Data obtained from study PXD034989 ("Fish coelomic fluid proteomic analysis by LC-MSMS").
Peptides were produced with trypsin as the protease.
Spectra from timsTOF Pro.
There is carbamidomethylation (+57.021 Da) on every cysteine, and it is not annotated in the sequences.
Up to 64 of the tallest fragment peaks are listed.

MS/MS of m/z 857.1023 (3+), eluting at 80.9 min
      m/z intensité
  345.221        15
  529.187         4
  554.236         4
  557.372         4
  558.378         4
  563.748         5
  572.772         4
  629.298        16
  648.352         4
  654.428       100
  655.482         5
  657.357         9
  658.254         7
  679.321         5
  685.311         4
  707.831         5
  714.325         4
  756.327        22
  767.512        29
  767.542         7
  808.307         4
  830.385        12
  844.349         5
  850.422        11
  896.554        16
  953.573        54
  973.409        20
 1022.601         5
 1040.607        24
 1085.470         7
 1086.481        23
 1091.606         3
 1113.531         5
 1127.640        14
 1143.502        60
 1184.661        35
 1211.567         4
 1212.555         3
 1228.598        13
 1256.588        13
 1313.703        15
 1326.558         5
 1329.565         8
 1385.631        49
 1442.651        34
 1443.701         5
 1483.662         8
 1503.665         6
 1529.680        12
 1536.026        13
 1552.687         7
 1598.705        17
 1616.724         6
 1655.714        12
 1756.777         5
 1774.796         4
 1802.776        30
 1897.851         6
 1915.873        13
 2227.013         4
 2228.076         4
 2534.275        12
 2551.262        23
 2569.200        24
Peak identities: 345.221 y3 +GIR, 557.372 y5 +LV, 654.428 y6 +P, 767.512 y7 +L, 896.554 y8 +E, 953.573 y9 +G, 1040.607 y10 +S, 1127.640 y11 +S, 1184.661 y12 +G, 1313.703 y13 +E, 657.357 y13^2, 658.254 b6, 844.349 b8 +VS, 1086.481 b10 +EL, 1143.502 b11 +G, 1256.588 b12 +L, 1385.631 b13 +E, 1442.651 b14 +G, 1529.680 b15 +S, 1616.724 b16 +S, 1802.776 b18 +GE, 1915.873 b19 +L, 1022.601 y10-18, 648.352 y13-18^2, 1598.705 b16-18, 1655.714 b17-18, 1897.851 b19-18, 1228.598 a12
Putative IDs:
1. NSFGHDVSELGLEGSSGELPLVGIR - 99%
Calculated monoisotopic mass: 2568.2820 Da
Intensity explained: 69%
Protein match: Protein disulfide-isomerase (LOC109050698, A0A8C1IGN7)
Order not shown by the fragments: N1-D6, V7-S8, E9-L10, L21-V22, G23-R25